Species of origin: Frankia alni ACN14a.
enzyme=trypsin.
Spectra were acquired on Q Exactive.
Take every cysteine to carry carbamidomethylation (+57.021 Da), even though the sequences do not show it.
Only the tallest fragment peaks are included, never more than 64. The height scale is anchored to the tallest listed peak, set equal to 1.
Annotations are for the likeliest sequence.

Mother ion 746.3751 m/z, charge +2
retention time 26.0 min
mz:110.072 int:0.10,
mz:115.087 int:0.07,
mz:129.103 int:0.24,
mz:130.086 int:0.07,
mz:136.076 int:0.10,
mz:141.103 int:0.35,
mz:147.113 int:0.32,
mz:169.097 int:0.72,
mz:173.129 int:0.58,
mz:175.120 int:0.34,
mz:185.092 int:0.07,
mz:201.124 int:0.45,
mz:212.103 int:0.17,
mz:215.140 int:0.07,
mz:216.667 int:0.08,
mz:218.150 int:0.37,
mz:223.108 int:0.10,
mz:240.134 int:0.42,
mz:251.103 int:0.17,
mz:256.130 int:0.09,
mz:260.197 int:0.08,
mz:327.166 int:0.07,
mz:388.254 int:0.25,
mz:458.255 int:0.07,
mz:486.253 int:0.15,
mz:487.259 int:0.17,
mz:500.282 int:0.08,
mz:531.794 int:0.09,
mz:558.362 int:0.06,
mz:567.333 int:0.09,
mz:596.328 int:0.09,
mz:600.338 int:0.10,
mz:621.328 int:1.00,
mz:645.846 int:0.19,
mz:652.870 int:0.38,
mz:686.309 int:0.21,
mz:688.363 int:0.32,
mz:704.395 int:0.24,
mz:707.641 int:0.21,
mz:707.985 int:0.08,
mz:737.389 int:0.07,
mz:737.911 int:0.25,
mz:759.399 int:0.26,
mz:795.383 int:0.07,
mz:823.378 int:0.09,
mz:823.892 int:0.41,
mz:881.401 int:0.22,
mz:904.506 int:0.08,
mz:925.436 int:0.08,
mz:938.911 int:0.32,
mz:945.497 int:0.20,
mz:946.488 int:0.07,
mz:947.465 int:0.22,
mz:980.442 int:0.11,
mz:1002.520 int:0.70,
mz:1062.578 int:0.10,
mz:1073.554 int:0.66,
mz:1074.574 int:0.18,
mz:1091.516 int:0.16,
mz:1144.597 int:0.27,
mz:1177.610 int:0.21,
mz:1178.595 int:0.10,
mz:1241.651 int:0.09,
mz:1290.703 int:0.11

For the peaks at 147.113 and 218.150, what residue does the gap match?
The difference is 71.037, which corresponds to alanine (A), residue mass 71.037.

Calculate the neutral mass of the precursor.
1490.736 Da, where the mass equals 2 times (m/z − 1.00728).

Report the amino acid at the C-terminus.
The residue is lysine (K).

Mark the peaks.
147.113 = y1 +K | 218.150 = y2 +A | 388.254 = y4 +AV | 558.362 = y6 +AV | 945.497 = y10 | 1002.520 = y11 +G | 1073.554 = y12 +A | 1144.597 = y13 +A | 1241.651 = y14 +P | 621.328 = y14^2 | 251.103 = b2 +YS | 129.103 = y1-H2O | 130.086 = y1-NH3 | 201.124 = y2-NH3 | 223.108 = a2 | 240.134 = internal-PAA | 256.130 = internal-SPA | 327.166 = internal-SPAA | 136.076 = imm Y

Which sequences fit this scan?
1. YSPAAGGSNEAVAVAK (prob. 99%)

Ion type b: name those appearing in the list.
b2.

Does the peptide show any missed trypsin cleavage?
No missed sites.

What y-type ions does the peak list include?
y1, y2, y4, y6, y10, y11, y12, y13 and y14.